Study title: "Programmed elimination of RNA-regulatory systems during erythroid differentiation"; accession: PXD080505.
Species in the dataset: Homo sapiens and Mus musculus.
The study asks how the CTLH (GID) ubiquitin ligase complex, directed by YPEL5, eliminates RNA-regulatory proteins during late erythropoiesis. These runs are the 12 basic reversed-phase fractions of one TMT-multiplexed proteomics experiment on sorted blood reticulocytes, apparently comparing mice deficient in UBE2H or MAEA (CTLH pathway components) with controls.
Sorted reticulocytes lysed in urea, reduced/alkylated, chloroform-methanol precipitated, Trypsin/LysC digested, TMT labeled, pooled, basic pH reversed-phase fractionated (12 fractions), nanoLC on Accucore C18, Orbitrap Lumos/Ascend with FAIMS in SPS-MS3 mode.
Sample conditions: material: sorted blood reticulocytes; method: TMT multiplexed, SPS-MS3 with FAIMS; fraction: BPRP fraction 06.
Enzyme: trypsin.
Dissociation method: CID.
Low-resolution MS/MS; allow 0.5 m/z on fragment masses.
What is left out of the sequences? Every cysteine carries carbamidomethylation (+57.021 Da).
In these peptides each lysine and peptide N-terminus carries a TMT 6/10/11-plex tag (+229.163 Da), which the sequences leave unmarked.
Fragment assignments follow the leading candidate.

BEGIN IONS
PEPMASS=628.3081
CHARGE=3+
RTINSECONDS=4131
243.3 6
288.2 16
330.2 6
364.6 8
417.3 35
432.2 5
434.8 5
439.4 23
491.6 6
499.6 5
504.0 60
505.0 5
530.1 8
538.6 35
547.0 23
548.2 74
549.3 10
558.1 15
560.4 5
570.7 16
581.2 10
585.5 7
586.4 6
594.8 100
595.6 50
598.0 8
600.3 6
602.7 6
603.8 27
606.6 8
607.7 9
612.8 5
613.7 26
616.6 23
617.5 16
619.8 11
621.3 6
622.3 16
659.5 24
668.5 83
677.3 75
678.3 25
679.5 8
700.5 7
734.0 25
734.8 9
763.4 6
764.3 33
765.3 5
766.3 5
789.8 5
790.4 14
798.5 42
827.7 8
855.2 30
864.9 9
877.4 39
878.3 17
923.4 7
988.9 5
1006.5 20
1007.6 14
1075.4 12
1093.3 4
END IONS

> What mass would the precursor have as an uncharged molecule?
The calculation (m/z − 1.00728) × 3 returns 1881.902 Da.

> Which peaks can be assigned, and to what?
288.2 is y2, 417.3 is y3, 677.3 is y5, 790.4 is y6, 439.4 is y7++, 560.4 is y9++, 764.3 is b5, 1093.3 is b8, 603.8 is b9++, 734.0 is b11++, 798.5 is b12++, 855.2 is b13++, 1075.4 is b8-H2O, 594.8 is b9-H2O++, 504.0 is y8++ or b7++, 548.2 is y4 or b3, 668.5 is y11++ or b10++, 877.4 is y7 or b6, 1006.5 is y8 or b7, 622.3 is parent-H2O+++, 678.3 is y5 M+1, 765.3 is b5 M+1

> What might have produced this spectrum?
ACSSELESLEMELR (0.99)

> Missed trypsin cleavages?
No missed sites.

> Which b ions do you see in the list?
b5, b8, b9, b11, b12 and b13.

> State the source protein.
Gasdermin-D (Gsdmd, Q9D8T2, Mus musculus), residues 298 to 311.